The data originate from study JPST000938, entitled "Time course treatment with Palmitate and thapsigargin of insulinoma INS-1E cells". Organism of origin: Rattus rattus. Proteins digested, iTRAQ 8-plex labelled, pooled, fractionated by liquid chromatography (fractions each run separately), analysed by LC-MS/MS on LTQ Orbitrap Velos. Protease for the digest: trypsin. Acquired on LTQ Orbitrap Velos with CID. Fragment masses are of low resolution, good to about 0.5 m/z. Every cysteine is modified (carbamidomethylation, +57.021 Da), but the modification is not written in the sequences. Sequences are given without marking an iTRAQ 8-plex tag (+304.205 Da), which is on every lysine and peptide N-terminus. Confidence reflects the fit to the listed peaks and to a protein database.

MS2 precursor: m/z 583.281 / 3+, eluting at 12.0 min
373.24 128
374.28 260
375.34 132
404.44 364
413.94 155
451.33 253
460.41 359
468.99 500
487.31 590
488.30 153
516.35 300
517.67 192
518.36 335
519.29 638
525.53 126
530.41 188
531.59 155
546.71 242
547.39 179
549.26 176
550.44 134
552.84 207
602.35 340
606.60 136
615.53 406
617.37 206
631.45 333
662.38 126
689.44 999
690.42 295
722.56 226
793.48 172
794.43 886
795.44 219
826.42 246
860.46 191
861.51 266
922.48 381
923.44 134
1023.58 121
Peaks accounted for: 374.28 is y3 | 404.44 is b1 | 413.94 is y7^2 | 487.31 is y4 | 488.30 is y4+i | 519.29 is b2 | 530.41 is b6^2 | 602.35 is y5 | 615.53 is y10^2 | 631.45 is b8^2 | 689.44 is y6 | 690.42 is y6+i | 794.43 is b4 | 795.44 is b4+i | 826.42 is y7 | 922.48 is b5 | 923.44 is b5+i
Candidate peptides:
* VDCDQHSDIAQR (99%)
Modified residues: only the fixed ones | Molecular formula: C63[13C]7H114N23[15N]O26S | Calculated mass: 1746.8262 Da | Intensity explained: 58% | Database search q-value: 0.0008 | Source protein: Endoplasmic reticulum resident protein 44 (Erp44, A6KJF6) | Location: 90-101 | Stretches of unproven order: C3-D4, A10-R12